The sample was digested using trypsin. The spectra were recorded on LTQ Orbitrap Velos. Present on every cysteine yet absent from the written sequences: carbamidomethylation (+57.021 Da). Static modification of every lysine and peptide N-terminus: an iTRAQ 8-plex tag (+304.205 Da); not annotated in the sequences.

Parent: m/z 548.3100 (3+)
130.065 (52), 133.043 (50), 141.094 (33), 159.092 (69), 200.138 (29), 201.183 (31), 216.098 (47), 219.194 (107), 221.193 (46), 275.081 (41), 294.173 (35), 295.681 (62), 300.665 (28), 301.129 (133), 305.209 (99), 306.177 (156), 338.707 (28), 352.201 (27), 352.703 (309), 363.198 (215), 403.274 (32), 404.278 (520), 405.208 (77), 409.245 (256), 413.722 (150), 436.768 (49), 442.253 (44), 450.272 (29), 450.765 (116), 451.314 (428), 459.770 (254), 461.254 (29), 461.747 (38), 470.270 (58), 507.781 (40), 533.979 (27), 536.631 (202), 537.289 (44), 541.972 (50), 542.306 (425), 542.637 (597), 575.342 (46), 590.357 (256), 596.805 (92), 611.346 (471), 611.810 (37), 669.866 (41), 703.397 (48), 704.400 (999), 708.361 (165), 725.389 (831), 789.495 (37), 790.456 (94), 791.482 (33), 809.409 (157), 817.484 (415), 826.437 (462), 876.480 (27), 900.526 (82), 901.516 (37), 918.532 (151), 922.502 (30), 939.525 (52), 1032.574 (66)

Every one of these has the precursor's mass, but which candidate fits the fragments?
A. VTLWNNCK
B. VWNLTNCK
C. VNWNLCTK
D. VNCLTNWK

Option B. For the b and y ions, the match counts are 8 for A, 14 for B, 5 for C and 2 for D.

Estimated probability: 0.99
Annotated peaks: 451.314 [y1], 611.346 [y2], 306.177 [y2++], 725.389 [y3], 363.198 [y3++], 826.437 [y4], 413.722 [y4++], 939.525 [y5], 404.278 [b1], 590.357 [b2], 704.400 [b3], 817.484 [b4], 918.532 [b5], 1032.574 [b6], 708.361 [y3-NH3], 809.409 [y4-NH3], 405.208 [y4-NH3++], 922.502 [y5-NH3], 461.254 [y5-H2O++], 461.747 [y5-NH3++], 611.810 [y7-NH3++], 900.526 [b5-H2O], 789.495 [a4], 542.306 [parent-H2O+++], 542.637 [parent-NH3+++], 216.098 [internal TN], 275.081 [internal NC], 301.129 [internal WN], 133.043 [C(cam) immonium], 159.092 [W immonium], 305.209 [cleaved tag]